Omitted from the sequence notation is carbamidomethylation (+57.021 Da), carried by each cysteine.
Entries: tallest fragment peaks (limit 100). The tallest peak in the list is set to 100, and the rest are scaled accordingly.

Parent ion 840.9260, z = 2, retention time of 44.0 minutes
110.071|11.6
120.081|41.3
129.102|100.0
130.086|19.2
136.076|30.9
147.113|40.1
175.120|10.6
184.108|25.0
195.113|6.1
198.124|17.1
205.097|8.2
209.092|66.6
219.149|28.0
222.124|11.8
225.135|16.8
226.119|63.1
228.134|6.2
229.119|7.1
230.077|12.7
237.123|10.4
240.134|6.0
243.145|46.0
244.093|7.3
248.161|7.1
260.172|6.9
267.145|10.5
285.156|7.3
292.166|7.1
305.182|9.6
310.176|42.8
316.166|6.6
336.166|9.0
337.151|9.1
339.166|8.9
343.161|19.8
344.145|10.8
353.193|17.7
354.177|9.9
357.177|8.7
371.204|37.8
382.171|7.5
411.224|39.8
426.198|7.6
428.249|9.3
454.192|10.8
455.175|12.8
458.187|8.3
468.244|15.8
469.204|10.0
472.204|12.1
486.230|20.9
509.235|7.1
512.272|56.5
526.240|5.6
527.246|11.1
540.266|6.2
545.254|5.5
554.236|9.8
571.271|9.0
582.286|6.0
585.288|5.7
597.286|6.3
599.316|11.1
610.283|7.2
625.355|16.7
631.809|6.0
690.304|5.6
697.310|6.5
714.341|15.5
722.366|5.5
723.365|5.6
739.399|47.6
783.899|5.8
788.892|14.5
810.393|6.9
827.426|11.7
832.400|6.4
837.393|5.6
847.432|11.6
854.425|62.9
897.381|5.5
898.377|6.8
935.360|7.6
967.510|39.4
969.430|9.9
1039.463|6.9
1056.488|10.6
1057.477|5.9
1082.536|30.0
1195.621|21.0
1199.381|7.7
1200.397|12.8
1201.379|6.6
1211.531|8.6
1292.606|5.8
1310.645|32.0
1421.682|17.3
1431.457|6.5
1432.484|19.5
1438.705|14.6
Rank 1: NKQDLDIN(deam)NITTYK
Confidence: 95%
Other contenders: NKQDLDINN(deam)ITTYK, probability 5%
The site of the modification is ambiguous.
Modified residues: deamidation on N8
Formula: C72H117N19O27
Calculated mass: 1679.8366 Da
Share of listed intensity explained: 63%
Cleavages seen: 13 of 13
Protein: Calbindin (CALB1, P05937)
Taxon: Homo sapiens
Neutral mass: 1679.837 Da
Peak labels, taking the likeliest candidate: 147.113: y_1, 310.176: y_2, 411.224: y_3, 512.272: y_4, 625.355: y_5, 739.399: y_6, 854.425: y_7, 967.510: y_8, 1082.536: y_9, 1195.621: y_10, 1310.645: y_11, 1438.705: y_12, 783.899: y_13^2, 243.145: b_2, 371.204: b_3, 486.230: b_4, 599.316: b_5, 714.341: b_6, 827.426: b_7, 1056.488: b_9, 585.288: b_10^2, 129.102: y_1-H2O, 130.086: y_1-NH3, 292.166: y_2-H2O, 722.366: y_6-NH3, 837.393: y_7-NH3, 1421.682: y_12-NH3, 225.135: b_2-H2O, 226.119: b_2-NH3, 353.193: b_3-H2O, 354.177: b_3-NH3, 469.204: b_4-NH3, 582.286: b_5-NH3, 697.310: b_6-NH3, 810.393: b_7-NH3, 1039.463: b_9-NH3, 228.134: NI internal, 229.119: DL internal, 230.077: N(deam)N internal, 244.093: QD internal, 343.161: IN(deam)N internal, 344.145: DLD internal, 357.177: QDL internal, 458.187: DIN(deam)N internal, 472.204: QDLD internal, 136.076: imm(Y)

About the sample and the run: Taxonomy: Homo sapiens. Sample details: clinical group: histologically normal; time: adult; material: retina; extract: basic reversed-phase peptide fractionation; method: basic reversed-phase fractionation, LTQ Orbitrap Elite; fraction: 24. Proteins were subjected to digestion with trypsin. Peptides were fragmented with HCD.